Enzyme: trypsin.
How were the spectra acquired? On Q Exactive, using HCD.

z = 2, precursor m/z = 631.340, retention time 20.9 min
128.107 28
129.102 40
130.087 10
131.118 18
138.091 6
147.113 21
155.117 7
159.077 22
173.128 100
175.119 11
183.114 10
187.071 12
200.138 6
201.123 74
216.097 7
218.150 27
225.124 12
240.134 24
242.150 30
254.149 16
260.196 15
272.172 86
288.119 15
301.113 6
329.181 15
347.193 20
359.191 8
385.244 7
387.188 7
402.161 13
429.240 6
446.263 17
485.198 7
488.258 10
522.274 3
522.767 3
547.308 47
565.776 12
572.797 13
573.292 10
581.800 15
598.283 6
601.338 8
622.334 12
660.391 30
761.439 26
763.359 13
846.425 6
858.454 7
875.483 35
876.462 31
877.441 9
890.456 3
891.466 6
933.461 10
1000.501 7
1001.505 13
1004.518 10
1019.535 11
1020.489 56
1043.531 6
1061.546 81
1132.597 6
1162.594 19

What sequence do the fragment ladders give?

The precursor's neutral mass is 1260.665 Da, given m/z 631.340 and charge 2+.

The y ions, taken from the C-terminus, build up from water plus a proton (19.018):
y1 147.113: +128.095 = K
y2 218.150: +71.037 = A
y3 347.193: +129.043 = E
y4 446.263: +99.070 = V
y5 547.308: +101.045 = T
y6 660.391: +113.083 = L/I
y7 761.439: +101.048 = T
y8 875.483: +114.044 = N
y9 1004.518: +129.035 = E
y10 1061.546: +57.028 = G
y11 1162.594: +101.048 = T
Step from the last y ion to MH+: 99.08 = V

b ladder, read from the N-terminal end, beginning with a proton (1.007):
b2 201.123: +200.116 = a gap, perhaps L/I + S, or T + V
b 387.188: +186.065 = a gap, perhaps W, or A + D, or E + G

VTGENTITVEAK matches; calculated mass 1260.656 Da. The ladders do not distinguish L from I.

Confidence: 90%
Fragment annotation: 147.113 y1, 218.150 y2, 347.193 y3, 446.263 y4, 547.308 y5, 660.391 y6, 761.439 y7, 875.483 y8, 1004.518 y9, 1061.546 y10, 1162.594 y11, 581.800 y11(2+), 201.123 b2, 387.188 b4, 129.102 y1-18, 130.087 y1-17, 200.138 y2-18, 329.181 y3-18, 858.454 y8-17, 1043.531 y10-18, 522.274 y10-18(2+), 522.767 y10-17(2+), 572.797 y11-18(2+), 573.292 y11-17(2+), 183.114 b2-18, 240.134 b3-18, 173.128 a2, 359.191 a4, 622.334 parent-18(2+), 159.077 internal TG, 187.071 internal GE, 216.097 internal NT, 288.119 internal TGE, 301.113 internal GEN, 402.161 internal TGEN